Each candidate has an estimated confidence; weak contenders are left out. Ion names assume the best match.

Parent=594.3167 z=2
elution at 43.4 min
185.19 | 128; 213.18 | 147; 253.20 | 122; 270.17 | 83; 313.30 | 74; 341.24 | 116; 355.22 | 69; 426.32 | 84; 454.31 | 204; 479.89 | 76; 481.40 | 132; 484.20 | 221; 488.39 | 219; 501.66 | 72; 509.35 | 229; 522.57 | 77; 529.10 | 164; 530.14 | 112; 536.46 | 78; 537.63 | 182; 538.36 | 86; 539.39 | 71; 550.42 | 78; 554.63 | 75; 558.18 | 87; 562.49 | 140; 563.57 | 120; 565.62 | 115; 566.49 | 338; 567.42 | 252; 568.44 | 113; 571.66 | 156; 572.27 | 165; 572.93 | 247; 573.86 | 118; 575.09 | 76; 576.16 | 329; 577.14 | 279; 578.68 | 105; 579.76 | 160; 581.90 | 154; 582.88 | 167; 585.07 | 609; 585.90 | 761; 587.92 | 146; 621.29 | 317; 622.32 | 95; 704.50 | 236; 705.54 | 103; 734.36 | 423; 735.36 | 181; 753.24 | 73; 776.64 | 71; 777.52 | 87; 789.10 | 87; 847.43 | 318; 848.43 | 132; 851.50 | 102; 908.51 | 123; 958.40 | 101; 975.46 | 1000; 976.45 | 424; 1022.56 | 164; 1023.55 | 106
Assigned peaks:
y4: 484.20
y5 +H: 621.29
y6 +L: 734.36
y7 +L: 847.43
y9 +GA: 975.46
y9(2+): 488.39
b2 +IV: 213.18
b3 +G: 270.17
b4 +A: 341.24
b5 +L: 454.31
b7 +LH: 704.50
b8 +F: 851.50
b9 +G: 908.51
b10 +N: 1022.56
b6-NH3: 550.42
a2: 185.19
a4: 313.30
a5 or b8(2+): 426.32
precursor-H2O(2+): 585.07
y5 iso1: 622.32
b7 iso1: 705.54
y6 iso1: 735.36
y7 iso1: 848.43
y9 iso1: 976.45
b10 iso1: 1023.55
Putative IDs:
* IVGALLHFGNM(ox) | very strong, 99%
Mods: oxidation on M11
Molecular formula: C54H86N14O14S
Monoisotopic mass: 1186.6169 Da
Intensity explained: 49%
Backbone bonds with an ion: 9 of 10
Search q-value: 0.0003
Precursor neutral mass: 1186.619 Da
Cleavage: one end was not made by the enzyme

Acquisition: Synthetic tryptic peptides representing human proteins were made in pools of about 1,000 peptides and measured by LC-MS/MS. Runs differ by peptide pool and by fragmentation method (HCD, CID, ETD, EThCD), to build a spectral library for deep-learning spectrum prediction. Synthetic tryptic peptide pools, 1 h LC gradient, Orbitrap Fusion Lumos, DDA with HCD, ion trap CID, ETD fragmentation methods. Note that fragmentation was by CID. Expect fragment mass errors of up to 0.5 m/z. Sample: chemically synthesised peptides.